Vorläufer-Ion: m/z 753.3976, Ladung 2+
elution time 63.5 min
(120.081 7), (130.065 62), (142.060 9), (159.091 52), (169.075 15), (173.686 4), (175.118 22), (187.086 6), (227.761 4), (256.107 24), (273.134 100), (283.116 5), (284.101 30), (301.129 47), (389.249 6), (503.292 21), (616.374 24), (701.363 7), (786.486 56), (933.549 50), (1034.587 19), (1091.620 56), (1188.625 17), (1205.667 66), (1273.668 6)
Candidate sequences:
#1 NWNGTFGLLNTLR, 99%
PTMs: none; Chemical formula: C68H104N20O19; Precursor mass error: +1.3 ppm; Matched intensity: 81%; Bonds covered: 9 of 12; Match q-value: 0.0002; Source protein: Translation machinery-associated protein 16 (TMA16, Q08687); Protein positions: 150-162; Protein's organism: Saccharomyces cerevisiae; Residues whose order the peaks leave open: N1-W2, G7-L8, T11-L12
Fragment ions: imm. F = 120.081; imm. W = 159.091; y1 = 175.118; a2 = 273.134; b2-H2O = 283.116; b2-NH3 = 284.101; b2 = 301.129; y3 = 389.249; y4 = 503.292; y5 = 616.374; y7 = 786.486; y8 = 933.549; y9 = 1034.587; y10 = 1091.620; y11-NH3 = 1188.625; y11 = 1205.667

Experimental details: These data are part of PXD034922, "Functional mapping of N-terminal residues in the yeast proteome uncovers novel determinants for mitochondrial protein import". Origin (species): Saccharomyces cerevisiae. The proteins had been digested by trypsin. Fragmentation: HCD; instrument: Q Exactive.